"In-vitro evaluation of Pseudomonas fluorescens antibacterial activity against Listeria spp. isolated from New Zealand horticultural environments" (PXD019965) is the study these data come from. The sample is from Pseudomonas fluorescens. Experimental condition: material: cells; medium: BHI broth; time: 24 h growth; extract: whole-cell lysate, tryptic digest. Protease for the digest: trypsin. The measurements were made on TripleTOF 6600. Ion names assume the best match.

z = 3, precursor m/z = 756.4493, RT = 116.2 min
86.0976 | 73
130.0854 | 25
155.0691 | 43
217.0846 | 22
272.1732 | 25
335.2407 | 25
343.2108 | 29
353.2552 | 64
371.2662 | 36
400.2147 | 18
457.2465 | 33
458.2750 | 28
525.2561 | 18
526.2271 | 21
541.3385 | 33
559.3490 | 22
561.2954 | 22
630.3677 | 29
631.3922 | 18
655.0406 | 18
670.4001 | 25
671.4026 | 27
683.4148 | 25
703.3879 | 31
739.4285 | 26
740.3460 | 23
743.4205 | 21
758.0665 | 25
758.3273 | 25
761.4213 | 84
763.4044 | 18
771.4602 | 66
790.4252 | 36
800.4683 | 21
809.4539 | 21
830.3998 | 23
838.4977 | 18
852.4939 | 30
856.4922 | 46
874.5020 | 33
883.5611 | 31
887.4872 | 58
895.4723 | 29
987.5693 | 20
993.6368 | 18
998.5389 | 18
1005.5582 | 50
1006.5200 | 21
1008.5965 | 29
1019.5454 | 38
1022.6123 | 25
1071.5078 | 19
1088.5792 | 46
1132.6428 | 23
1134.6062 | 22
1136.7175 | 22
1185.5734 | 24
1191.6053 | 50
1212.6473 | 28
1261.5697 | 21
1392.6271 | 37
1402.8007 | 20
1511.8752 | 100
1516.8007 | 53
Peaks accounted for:
272.17 → y(2)
343.21 → y(3)
541.34 → y(5)
670.40 → y(6)
856.49 → y(8)
1019.55 → y(9)
1132.64 → y(10)
1022.61 → b(10)
559.35 → b(11)-H2O++
86.10 → L/I immonium
Interpretation: ALKPGTVLLELLYVSEVVAPR
ID confidence: low, 45%
Other possibilities: ALKPGTVLLELIYVSEVVAPR - low, 45%
These differ only by I and L, which have the same mass.
Neutral mass: 2266.326 Da